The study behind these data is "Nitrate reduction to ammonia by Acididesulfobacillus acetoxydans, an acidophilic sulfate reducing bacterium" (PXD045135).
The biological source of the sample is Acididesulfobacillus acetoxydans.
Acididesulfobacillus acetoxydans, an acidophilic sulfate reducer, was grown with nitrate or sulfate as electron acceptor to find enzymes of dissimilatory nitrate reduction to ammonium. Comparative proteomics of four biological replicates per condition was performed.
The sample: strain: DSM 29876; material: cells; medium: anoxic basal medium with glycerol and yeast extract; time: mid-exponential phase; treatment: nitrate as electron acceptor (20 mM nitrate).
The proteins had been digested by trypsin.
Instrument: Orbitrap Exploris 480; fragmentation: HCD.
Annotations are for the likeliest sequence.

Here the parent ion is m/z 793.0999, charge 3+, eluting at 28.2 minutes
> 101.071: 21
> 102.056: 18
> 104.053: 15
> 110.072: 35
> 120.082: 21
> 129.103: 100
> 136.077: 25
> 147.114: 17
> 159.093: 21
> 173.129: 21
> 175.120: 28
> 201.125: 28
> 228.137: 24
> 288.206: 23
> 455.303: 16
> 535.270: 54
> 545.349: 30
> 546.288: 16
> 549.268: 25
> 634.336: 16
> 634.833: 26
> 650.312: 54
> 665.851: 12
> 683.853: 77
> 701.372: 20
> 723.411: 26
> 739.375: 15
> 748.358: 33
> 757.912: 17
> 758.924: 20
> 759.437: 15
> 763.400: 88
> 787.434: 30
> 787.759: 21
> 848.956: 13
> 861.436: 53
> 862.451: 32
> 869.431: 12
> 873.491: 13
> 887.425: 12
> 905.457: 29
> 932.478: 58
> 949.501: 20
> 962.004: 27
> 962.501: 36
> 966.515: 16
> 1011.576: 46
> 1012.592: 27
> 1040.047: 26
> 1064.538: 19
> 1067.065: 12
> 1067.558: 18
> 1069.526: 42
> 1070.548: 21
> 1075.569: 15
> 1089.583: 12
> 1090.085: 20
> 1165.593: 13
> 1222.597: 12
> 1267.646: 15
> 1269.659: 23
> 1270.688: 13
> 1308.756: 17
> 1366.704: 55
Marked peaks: imm. Q = 101.071 | imm. E = 102.056 | imm. H = 110.072 | SL-CO internal = 173.129 | y1 = 175.120 | SL internal = 201.125 | VQ internal = 228.137 | y2 = 288.206 | b4 = 455.303 | y9^2 = 535.270 | y4 = 546.288 | y12^2 = 683.853 | b13^2 = 723.411 | y13-H2O^2 = 739.375 | y6 = 748.358 | b14^2 = 758.924 | precursor-NH3^3 = 787.434 | y7 = 861.436 | y16^2 = 905.457 | y8 = 932.478 | y17^2 = 962.004 | y17^2 13C = 962.501 | b9 = 1011.576 | y19-NH3^2 = 1067.065 | y19-NH3^2 13C = 1067.558 | y9 = 1069.526 | y19^2 = 1075.569 | y10-NH3 = 1165.593 | y11 = 1269.659 | b12 = 1308.756 | y12 = 1366.704
Assignment: KVQVINSLEPSIHALSDEELR (confidence 99%)
Modified residues: none | Molecular formula: C103H173N29O35 | Calculated monoisotopic mass: 2376.2649 Da | Bond coverage: 12 of 20 | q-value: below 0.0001
Probable second peptide in the scan: GLKVFPTLTGGSGTDSVLTSDTAR, 3+, precursor 794.09. Ions: b5 = 545.349 | y5 = 549.268 | y6 = 650.312 | y7 = 763.400 | y9 = 949.501 | y12 = 1222.597